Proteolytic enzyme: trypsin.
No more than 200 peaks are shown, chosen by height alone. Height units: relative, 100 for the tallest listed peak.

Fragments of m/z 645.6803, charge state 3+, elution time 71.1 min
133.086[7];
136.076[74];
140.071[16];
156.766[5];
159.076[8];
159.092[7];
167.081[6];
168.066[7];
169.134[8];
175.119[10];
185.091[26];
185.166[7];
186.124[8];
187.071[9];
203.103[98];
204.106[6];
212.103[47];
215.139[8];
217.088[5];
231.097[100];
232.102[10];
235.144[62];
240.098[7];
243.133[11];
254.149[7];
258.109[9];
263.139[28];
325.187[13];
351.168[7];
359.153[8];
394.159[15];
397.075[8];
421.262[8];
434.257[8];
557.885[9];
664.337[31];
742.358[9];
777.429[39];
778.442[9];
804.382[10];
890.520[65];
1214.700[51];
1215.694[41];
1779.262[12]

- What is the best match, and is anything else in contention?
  {"TEYVLDPNILIETMKR": "confident, 99%"}

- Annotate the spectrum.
  175.119: y1, 434.257: y3, 664.337: y5, 777.429: y6, 890.520: y7, 1214.700: y10, 231.097: b2, 394.159: b3, 203.103: a2, 212.103: int. PN, 215.139: int. IE-CO, 235.144: int. YV-CO, 243.133: int. IE, 263.139: int. YV, 325.187: int. PNI, 136.076: immonium Y, 204.106: a2 isotope, 232.102: b2 isotope, 1215.694: y10 isotope

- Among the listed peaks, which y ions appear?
  y1, y3, y5, y6, y7 and y10.

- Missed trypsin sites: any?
  The enzyme failed to cut after K15, giving a count of 1.

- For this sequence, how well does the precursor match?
  +0.4 ppm, based on a calculated m/z of 645.6800.

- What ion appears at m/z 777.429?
  m/z 777.429 is identified as y6, representing the last 6 residues (IETMKR), charge 1+.